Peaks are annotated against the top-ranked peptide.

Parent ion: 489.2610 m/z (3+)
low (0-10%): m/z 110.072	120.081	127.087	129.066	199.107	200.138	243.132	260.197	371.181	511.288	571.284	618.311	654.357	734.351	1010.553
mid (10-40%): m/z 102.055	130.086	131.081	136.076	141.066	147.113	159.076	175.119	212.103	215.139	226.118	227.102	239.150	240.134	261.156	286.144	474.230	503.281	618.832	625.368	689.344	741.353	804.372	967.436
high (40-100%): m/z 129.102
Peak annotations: 147.113 y1 +K | 260.197 y2 +L | 625.368 y5 +HDL | 1010.553 y8 +EQK | 618.832 y10^2 +PE | 654.357 y11^2 +A | 159.076 b2 +AS | 129.102 y1-H2O | 130.086 y1-NH3 | 141.066 b2-H2O | 212.103 b3-H2O | 131.081 a2 | 102.055 E immonium | 110.072 H immonium
Putative peptide: ASAPEEQKHDLLK
Estimated probability: 0.99
Mods: none
Elemental formula: C63H104N18O22
Precursor error: +2.7 ppm
Intensity explained: 50%
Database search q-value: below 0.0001
Neutral mass: 1464.761 Da
Stretches of unproven order: A1-S2, P4-E5, E6-K8, H9-L11
Likely also present: IEQKYDADLENK (3+, m/z 489.24): 243.132 b2 | 261.156 y2 | 503.281 y4 | 618.311 y5 | 689.344 y6 | 804.372 y7 | 967.436 y8

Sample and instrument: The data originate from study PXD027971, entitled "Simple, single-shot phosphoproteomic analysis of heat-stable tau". The study's record names Macaca mulatta and Rattus norvegicus. The sample: material: dorsolateral prefrontal cortex; time: 25.3 years of age; age group: aged; extract: heat-stable fraction, total lysate (unenriched). Enzyme used for proteolysis: trypsin. Spectrometer: Q Exactive.